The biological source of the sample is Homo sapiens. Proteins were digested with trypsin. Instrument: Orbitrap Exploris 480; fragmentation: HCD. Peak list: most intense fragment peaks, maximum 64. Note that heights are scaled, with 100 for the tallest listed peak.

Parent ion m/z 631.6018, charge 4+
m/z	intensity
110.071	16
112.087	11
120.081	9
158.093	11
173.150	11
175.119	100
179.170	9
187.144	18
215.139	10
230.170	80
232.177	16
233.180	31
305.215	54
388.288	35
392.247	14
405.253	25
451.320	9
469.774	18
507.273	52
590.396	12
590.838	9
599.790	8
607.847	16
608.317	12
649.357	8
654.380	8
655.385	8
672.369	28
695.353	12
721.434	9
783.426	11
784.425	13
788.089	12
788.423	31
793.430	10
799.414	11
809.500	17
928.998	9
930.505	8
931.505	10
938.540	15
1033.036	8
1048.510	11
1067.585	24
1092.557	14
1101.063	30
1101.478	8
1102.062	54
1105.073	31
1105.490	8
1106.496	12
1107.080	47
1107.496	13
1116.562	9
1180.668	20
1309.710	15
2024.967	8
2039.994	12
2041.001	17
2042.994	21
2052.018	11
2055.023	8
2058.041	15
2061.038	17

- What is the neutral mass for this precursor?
  (m/z − 1.00728) × 4 = 2522.378 Da.

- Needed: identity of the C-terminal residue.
  Arginine, R.

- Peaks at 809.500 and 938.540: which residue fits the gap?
  A difference of 129.040 is observed; it matches glutamate (E), residue mass 129.043.

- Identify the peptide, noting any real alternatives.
  1. (+304.21)-SDTSSK(+304.21)EIEEAMK(+304.21)R: high

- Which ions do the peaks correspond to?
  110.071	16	none
112.087	11	Imm-R-NH3
120.081	9	none
158.093	11	y1-NH3
173.150	11	none
175.119	100	y1
179.170	9	none
187.144	18	none
215.139	10	none
230.170	80	none
232.177	16	none
233.180	31	none
305.215	54	intact tag
388.288	35	none
392.247	14	b1
405.253	25	y4++
451.320	9	none
469.774	18	y5++
507.273	52	b2
590.396	12	y2-NH3
590.838	9	y7++
599.790	8	none
607.847	16	b6++
608.317	12	b3
649.357	8	none
654.380	8	none
655.385	8	none
672.369	28	b7++
695.353	12	b4
721.434	9	y3-NH3
783.426	11	none
784.425	13	b9-H2O++
788.089	12	none
788.423	31	none
793.430	10	b9++
799.414	11	none
809.500	17	y4
928.998	9	none
930.505	8	none
931.505	10	none
938.540	15	y5
1033.036	8	none
1048.510	11	none
1067.585	24	y6
1092.557	14	none
1101.063	30	none
1101.478	8	none
1102.062	54	none
1105.073	31	none
1105.490	8	none
1106.496	12	none
1107.080	47	none
1107.496	13	none
1116.562	9	none
1180.668	20	y7
1309.710	15	y8
2024.967	8	none
2039.994	12	none
2041.001	17	none
2042.994	21	none
2052.018	11	none
2055.023	8	none
2058.041	15	none
2061.038	17	none

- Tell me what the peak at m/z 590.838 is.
  m/z 590.838 represents y7++, namely the last 7 residues (IEEAMKR), charge 2+.

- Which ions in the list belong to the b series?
  b1, b2, b3, b4, b6, b7 and b9.